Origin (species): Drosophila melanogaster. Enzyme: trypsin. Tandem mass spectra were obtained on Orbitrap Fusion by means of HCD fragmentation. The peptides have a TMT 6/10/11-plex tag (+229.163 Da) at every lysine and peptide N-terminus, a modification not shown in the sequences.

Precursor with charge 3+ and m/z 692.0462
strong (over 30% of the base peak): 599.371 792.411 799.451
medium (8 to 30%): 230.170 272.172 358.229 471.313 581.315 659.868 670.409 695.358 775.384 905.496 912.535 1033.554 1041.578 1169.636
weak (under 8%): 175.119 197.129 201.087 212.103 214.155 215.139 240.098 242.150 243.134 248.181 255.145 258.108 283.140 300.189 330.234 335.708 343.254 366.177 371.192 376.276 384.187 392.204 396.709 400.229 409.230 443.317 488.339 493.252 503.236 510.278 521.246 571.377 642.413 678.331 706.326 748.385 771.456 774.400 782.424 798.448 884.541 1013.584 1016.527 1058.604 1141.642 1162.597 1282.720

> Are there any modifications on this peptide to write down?
No, there is none to report.

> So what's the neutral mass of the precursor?
That works out to 2073.117 Da: (m/z − 1.00728) × 3.

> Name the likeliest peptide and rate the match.
QLQAELEQLPNATHPR, very strong

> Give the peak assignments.
175.119 is y(1), 201.087 is AE internal, 212.103 is PN internal, 214.155 is LQ-CO internal, 215.139 is EL-CO internal, 230.170 is whole tag, 240.098 is EQ-H2O internal, 242.150 is LQ internal, 243.134 is EL internal, 255.145 is y(2)-NH3, 258.108 is EQ internal, 272.172 is y(2), 283.140 is PNA internal, 330.234 is a(1), 358.229 is b(1), 371.192 is LEQ internal, 384.187 is PNAT internal, 392.204 is y(3)-NH3, 396.709 is y(7)++, 409.230 is y(3), 443.317 is a(2), 471.313 is b(2), 493.252 is y(4)-NH3, 510.278 is y(4), 521.246 is PNATH internal, 571.377 is a(3), 581.315 is y(5), 599.371 is b(3), 642.413 is a(4), 670.409 is b(4), 678.331 is y(6)-NH3, 695.358 is y(6), 771.456 is a(5), 774.400 is y(7)-H2O, 775.384 is y(7)-NH3, 782.424 is b(5)-NH3, 792.411 is y(7), 799.451 is b(5), 884.541 is a(6), 905.496 is y(8), 912.535 is b(6), 1013.584 is a(7), 1016.527 is y(9)-NH3, 1033.554 is y(9), 1041.578 is b(7), 1141.642 is a(8), 1162.597 is y(10), 1169.636 is b(8), 1282.720 is b(9)

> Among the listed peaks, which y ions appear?
y1, y2, y3, y4, y5, y6, y7, y8, y9 and y10.

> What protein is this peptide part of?
serine--tRNA ligase (SerRS-m, Q9VF85), residues 77 to 92.

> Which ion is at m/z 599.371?
m/z: 599.371 | Ion: b(3) | Description: the first 3 residues (QLQ), charge 1+

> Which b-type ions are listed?
b1, b2, b3, b4, b5, b6, b7, b8 and b9.